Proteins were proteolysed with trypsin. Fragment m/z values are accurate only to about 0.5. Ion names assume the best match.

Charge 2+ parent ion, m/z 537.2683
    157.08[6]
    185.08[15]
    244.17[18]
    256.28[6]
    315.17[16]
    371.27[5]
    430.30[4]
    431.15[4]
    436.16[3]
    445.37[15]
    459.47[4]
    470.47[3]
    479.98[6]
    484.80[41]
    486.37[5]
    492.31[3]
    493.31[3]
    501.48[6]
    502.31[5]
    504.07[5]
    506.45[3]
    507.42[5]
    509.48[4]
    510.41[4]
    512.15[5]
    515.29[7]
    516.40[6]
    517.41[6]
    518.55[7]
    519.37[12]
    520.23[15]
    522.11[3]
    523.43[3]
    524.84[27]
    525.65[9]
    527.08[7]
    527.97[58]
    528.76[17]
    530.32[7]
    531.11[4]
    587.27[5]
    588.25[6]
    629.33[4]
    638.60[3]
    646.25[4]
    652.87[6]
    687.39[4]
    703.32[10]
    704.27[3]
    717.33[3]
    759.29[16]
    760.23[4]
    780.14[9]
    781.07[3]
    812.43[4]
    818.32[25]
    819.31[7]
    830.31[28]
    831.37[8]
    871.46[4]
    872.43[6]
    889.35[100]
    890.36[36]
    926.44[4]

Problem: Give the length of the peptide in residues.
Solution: Number of residues: 10.

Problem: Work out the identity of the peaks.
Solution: 244.17 y2 | 315.17 y3 | 588.25 y5 | 703.32 y6 | 818.32 y7 | 889.35 y8 | 445.37 y8^2 | 185.08 b2 | 371.27 b4 | 646.25 b6 | 759.29 b7 | 830.31 b8 | 872.43 y8-NH3 | 157.08 a2 | 527.97 p-H2O^2 | 704.27 y6 13C | 760.23 b7 13C | 819.31 y7 13C | 831.37 b8 13C | 890.36 y8 13C

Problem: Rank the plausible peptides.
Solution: AIADDC[Carbamidomethyl]IAPK, almost certain

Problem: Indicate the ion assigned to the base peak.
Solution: The peak at m/z 889.35 comes from y8, that is, the last 8 residues (ADDCIAPK), charge 1+.

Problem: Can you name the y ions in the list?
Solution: y2, y3, y5, y6, y7 and y8.

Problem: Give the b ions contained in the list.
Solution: b2, b4, b6, b7 and b8.

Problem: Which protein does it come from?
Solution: Programmed cell death protein 4 (PDCD4, A0A893CGW6), residues 247 to 256; number of other genes with the same peptide: 3.